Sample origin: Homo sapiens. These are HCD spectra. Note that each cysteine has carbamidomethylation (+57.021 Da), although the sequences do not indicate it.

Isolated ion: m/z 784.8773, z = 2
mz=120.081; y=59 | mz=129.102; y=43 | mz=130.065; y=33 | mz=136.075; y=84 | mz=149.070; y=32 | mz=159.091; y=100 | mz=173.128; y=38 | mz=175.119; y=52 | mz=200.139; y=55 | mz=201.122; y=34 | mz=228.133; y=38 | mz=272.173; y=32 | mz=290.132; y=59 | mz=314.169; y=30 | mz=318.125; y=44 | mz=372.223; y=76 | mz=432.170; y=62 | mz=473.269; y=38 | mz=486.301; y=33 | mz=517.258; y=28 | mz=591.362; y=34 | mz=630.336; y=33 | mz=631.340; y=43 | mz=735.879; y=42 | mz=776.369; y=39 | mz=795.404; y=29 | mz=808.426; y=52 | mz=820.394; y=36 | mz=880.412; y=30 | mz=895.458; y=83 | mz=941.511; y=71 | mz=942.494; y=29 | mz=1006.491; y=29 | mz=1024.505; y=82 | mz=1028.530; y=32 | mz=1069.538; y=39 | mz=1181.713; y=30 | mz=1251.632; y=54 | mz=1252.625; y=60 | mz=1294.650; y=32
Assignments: 372.223: y3; 473.269: y4; 808.426: y7; 895.458: y8; 1024.505: y9; 1251.632: y11; 318.125: b2; 432.170: b3; 129.102: y1-H2O; 1006.491: y9-H2O; 290.132: a2; 776.369: prec-NH3^2+; 159.091: imm. W
Likeliest peptide: WMNLESPTHTPQK
Reliability: 99%
Mods: none
Protein: 4-galactosyl-N-acetylglucosaminide 3-alpha-L-fucosyltransferase 9 (FUT9, Q9Y231)